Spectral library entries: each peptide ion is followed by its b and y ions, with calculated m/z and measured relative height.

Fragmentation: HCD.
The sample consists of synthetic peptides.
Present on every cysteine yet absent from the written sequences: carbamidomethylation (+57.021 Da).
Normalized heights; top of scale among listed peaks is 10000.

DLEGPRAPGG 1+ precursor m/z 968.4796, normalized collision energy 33
* (229.118, 400) b2
* (230.114, 1400) y3
* (301.151, 700) y4
* (415.182, 400) b4
* (554.305, 900) y6
* (611.326, 10000) y7
* (668.336, 2600) b6
* (739.373, 1400) b7
* (740.369, 500) y8
* (853.453, 10000) y9

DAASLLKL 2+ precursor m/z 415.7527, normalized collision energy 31
* (132.102, 1250) y1
* (187.071, 10000) b2
* (258.108, 1608) b3
* (260.197, 7856) y2
* (345.140, 357) b4
* (373.281, 2678) y3
* (486.365, 1071) y4
* (573.397, 3750) y5
* (644.434, 3035) y6

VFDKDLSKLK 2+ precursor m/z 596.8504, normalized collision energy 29
* (147.113, 7798) y1
* (247.144, 3101) b2
* (260.197, 2800) y2
* (362.171, 1400) b3
* (388.292, 700) y3
* (416.269, 1600) y7²⁺
* (473.782, 4600) y8²⁺
* (475.324, 1300) y4
* (523.798, 2100) b9²⁺
* (547.316, 10000) y9²⁺
* (588.408, 1500) y5
* (605.293, 1300) b5
* (703.435, 4099) y6
* (718.377, 1801) b6
* (831.530, 3401) y7
* (933.504, 2400) b8
* (946.557, 9302) y8
* (1046.588, 3501) b9
* (1093.625, 1600) y9

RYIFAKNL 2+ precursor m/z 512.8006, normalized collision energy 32
* (132.102, 500) y1
* (246.145, 2100) y2
* (320.172, 400) b2
* (374.240, 400) y3
* (390.232, 600) b6²⁺
* (433.256, 1500) b3
* (447.253, 4099) b7²⁺
* (580.324, 3000) b4
* (651.361, 8198) b5
* (779.456, 10000) b6
* (893.499, 400) b7

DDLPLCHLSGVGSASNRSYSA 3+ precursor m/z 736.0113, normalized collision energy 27
* (177.087, 3201) y2
* (231.061, 3501) b2
* (340.150, 200) y3
* (344.145, 2000) b3
* (392.683, 100) y7²⁺
* (427.182, 200) y4
* (428.201, 400) y8²⁺
* (441.198, 200) b4
* (471.717, 200) y9²⁺
* (500.228, 300) y10²⁺
* (554.282, 200) b5
* (554.758, 300) b10²⁺
* (583.283, 400) y5
* (604.292, 500) b11²⁺
* (632.803, 500) b12²⁺
* (676.319, 400) b13²⁺
* (697.326, 1200) y6
* (746.861, 500) y15²⁺
* (784.358, 4199) y7
* (826.876, 800) y16²⁺
* (855.396, 2300) y8
* (883.418, 500) y17²⁺
* (890.426, 300) b17²⁺
* (931.944, 10000) y18²⁺
* (933.942, 500) b18²⁺
* (942.428, 1500) y9
* (964.456, 500) b8
* (988.486, 600) y19²⁺
* (999.449, 4299) y10
* (1015.473, 1500) b19²⁺
* (1051.488, 600) b9
* (1058.990, 300) b20²⁺
* (1108.509, 1100) b10
* (1155.539, 300) y12
* (1207.578, 700) b11
* (1242.571, 500) y13
* (1264.599, 300) b12

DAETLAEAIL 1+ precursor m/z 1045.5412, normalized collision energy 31
* (187.071, 2666) b2
* (316.114, 5068) b3
* (417.162, 7598) b4
* (530.246, 6665) b5
* (601.283, 10000) b6
* (730.325, 8398) b7
* (801.362, 6934) b8

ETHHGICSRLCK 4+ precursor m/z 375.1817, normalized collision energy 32
* (147.113, 2700) y1
* (288.668, 200) y4²⁺
* (307.143, 1899) y2
* (312.830, 100) y7³⁺
* (332.184, 1400) y5²⁺
* (368.156, 200) b3
* (377.523, 3101) y9³⁺
* (412.199, 10000) y6²⁺
* (420.228, 800) y3
* (423.210, 2800) y10³⁺
* (451.205, 1000) b11³⁺
* (456.892, 400) y11³⁺
* (468.741, 1200) y7²⁺
* (497.252, 3301) y8²⁺
* (565.781, 5400) y9²⁺
* (576.329, 400) y4
* (663.361, 2500) y5
* (823.391, 4399) y6
* (936.475, 700) y7
* (993.497, 1801) y8

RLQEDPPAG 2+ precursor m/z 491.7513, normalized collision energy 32
* (244.129, 2000) y3
* (270.192, 300) b2
* (321.664, 700) b5²⁺
* (341.182, 2300) y4
* (370.190, 1700) b6²⁺
* (398.251, 700) b3
* (418.717, 200) b7²⁺
* (527.294, 1000) b4
* (642.321, 10000) b5
* (739.373, 5400) b6

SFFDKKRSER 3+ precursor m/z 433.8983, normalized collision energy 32
* (175.119, 1400) y1
* (235.108, 500) b2
* (338.198, 200) y5²⁺
* (391.194, 300) y3
* (402.246, 4299) y6²⁺
* (459.759, 2200) y7²⁺
* (533.294, 10000) y8²⁺
* (606.828, 1200) y9²⁺

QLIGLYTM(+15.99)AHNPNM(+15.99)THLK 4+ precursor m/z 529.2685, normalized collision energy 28
* (147.113, 1200) y1
* (242.150, 2300) b2
* (260.197, 700) y2
* (355.234, 1000) b3
* (369.850, 200) y9³⁺
* (397.256, 500) y3
* (412.255, 800) b4
* (428.721, 2200) y7²⁺
* (442.541, 200) y11³⁺
* (476.224, 1899) y12³⁺
* (485.742, 600) y8²⁺
* (498.303, 1000) y4
* (525.340, 600) b5
* (530.578, 4600) y13³⁺
* (554.272, 1500) y9²⁺
* (568.273, 800) y14³⁺
* (587.280, 900) y15³⁺
* (589.790, 2100) y10²⁺
* (624.975, 500) y16³⁺
* (645.339, 1300) y5
* (663.308, 4600) y11²⁺
* (688.403, 200) b6
* (713.832, 10000) y12²⁺
* (759.382, 200) y6
* (795.364, 8301) y13²⁺
* (851.906, 800) y14²⁺
* (856.435, 2400) y7
* (880.416, 3201) y15²⁺
* (970.477, 900) y8

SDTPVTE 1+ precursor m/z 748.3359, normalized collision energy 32
* (203.066, 600) b2
* (249.108, 6299) y2
* (304.114, 2900) b3
* (401.167, 1200) b4
* (445.229, 10000) y4
* (500.235, 2600) b5
* (546.277, 1200) y5

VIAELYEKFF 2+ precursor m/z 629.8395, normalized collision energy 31
* (166.086, 2200) y1
* (213.160, 10000) b2
* (284.197, 3201) b3
* (313.155, 2200) y2
* (413.239, 2400) b4
* (441.250, 4299) y3
* (526.324, 500) b5
* (570.292, 2200) y4
* (689.387, 700) b6
* (733.356, 3501) y5
* (818.429, 600) b7
* (846.440, 3000) y6
* (946.524, 400) b8
* (975.482, 1801) y7
* (1046.519, 8198) y8
* (1093.593, 1200) b9
* (1159.603, 800) y9